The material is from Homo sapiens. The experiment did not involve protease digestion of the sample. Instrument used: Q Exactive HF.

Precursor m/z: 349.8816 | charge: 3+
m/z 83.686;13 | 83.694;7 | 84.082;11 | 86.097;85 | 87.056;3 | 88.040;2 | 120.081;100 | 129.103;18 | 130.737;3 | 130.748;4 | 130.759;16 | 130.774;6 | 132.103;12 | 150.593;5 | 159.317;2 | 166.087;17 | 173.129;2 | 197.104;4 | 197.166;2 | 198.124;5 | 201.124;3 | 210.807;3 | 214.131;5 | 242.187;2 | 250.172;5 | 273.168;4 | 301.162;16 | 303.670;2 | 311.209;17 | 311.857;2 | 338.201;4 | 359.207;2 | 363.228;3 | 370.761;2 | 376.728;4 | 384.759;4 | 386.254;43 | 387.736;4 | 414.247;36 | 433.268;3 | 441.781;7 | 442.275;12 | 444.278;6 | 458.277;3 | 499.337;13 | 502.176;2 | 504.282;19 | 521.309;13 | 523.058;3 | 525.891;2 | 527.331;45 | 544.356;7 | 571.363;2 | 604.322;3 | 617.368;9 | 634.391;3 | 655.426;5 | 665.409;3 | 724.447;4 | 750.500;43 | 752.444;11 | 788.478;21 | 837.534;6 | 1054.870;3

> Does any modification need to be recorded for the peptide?
No modifications to list.

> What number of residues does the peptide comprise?
Length: 9 residues.

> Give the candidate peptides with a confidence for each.
1) GRSLIKLNF (0.99)

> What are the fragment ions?
y1 +F (166.087) | y4 +KLN (521.309) | y5 +I (634.391) | b2 +GR (214.131) | b3 +S (301.162) | b4 +L (414.247) | b5 +I (527.331) | b6 +K (655.426) | b7^2 +L (384.759) | b8^2 +N (441.781) | y4-NH3 (504.282) | y5-NH3 (617.368) | b2-NH3 (197.104) | b7-H2O (750.500) | b8-NH3^2 (433.268) | a3 (273.168) | a4 (386.254) | a5 (499.337) | int SL-CO (173.129) | int SL (201.124) | int IK (242.187) | immonium K-NH3 (84.082) | immonium L/I (86.097) | immonium N (87.056) | immonium F (120.081)

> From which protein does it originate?
RING-type E3 ubiquitin-protein ligase PPIL2 (PPIL2, Q13356), residues 85 to 93.

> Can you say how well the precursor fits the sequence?
m/z (calc) = 349.8818; error = -0.7 ppm.

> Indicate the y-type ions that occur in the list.
y1, y4 and y5.